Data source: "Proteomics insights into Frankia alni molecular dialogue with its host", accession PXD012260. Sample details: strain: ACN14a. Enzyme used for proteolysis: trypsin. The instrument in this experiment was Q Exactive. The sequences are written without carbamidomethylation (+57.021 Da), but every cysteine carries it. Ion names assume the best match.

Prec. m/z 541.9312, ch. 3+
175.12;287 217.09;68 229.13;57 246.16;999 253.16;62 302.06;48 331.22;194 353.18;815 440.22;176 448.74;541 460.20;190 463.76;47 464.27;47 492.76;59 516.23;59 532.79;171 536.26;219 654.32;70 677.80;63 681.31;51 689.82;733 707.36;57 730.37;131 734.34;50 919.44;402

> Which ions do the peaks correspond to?
- 175.12: y1
- 246.16: y2
- 353.18: y6^2+
- 516.23: y9^2+
- 677.80: y12^2+
- 464.27: b4
- 707.36: b6
- 919.44: b8
- 689.82: b12^2+
- 229.13: y2-NH3
- 253.16: b2-NH3
- 681.31: b12-NH3^2+
- 536.26: precursor-NH3^3+
- 460.20: internal DGMR

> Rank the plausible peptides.
LRGHENPDGMRDAR (99%)

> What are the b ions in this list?
b4, b6, b8 and b12.

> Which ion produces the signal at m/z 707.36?
Peak at m/z 707.36, assigned b6: the first 6 residues (LRGHEN), charge 1+.

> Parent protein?
Phosphoserine phosphatase (serB, Q0RS21), residues 63 to 76.

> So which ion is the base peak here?
The peak at m/z 246.16 is assigned to y2, which represents the last 2 residues (AR), charge 1+.